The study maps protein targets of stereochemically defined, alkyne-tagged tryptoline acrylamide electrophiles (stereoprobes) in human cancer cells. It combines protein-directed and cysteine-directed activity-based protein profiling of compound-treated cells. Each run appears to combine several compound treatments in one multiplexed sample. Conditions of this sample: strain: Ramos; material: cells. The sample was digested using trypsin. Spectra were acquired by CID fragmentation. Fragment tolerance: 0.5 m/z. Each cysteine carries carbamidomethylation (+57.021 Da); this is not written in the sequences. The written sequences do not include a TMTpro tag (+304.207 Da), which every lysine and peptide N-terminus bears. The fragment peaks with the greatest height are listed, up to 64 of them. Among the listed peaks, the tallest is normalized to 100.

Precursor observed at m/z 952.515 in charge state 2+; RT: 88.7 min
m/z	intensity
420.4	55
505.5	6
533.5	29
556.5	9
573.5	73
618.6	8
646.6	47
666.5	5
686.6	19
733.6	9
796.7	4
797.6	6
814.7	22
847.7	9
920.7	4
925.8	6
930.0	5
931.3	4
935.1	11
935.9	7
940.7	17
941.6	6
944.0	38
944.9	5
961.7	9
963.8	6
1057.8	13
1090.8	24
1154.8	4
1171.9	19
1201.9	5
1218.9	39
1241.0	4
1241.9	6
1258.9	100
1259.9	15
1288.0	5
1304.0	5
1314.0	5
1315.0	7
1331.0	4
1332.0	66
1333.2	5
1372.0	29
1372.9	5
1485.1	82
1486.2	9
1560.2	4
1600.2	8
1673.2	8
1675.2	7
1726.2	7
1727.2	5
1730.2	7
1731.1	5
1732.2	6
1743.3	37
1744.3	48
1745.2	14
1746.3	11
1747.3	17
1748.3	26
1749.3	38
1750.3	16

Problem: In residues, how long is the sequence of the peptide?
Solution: Residues: 14.

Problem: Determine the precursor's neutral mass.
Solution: (m/z − 1.00728) × 2 = 1903.015 Da.

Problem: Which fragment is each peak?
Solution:
y5+: 573.5
y6+: 686.6
y7+: 814.7
y9+: 1057.8
y10+: 1171.9
y11+: 1258.9
y12+: 1372.0
y13+: 1485.1
b1+: 420.4
b2+: 533.5
b3+: 646.6
b4+: 733.6
b5+: 847.7
b6+: 961.7
b7+: 1090.8
b8+: 1218.9
b9+: 1332.0
b11+: 1560.2
b12+: 1673.2
b13+: 1730.2
y5-NH3+: 556.5
y7-H2O+: 796.7
y7-NH3+: 797.6
y8-H2O+: 925.8
y10-NH3+: 1154.8
y11-H2O+: 1241.0
y11-NH3+: 1241.9
b8-NH3+: 1201.9
b9-H2O+: 1314.0
b9-NH3+: 1315.0
a2+: 505.5
a3+: 618.6
a9+: 1304.0
precursor-H2O++: 944.0
y11+ isotope: 1259.9
b9+ isotope: 1333.2
y12+ isotope: 1372.9
y13+ isotope: 1486.2
b13+ isotope: 1731.1

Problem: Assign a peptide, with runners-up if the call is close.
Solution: DLISNNEQLPMLGR (prob. 99%)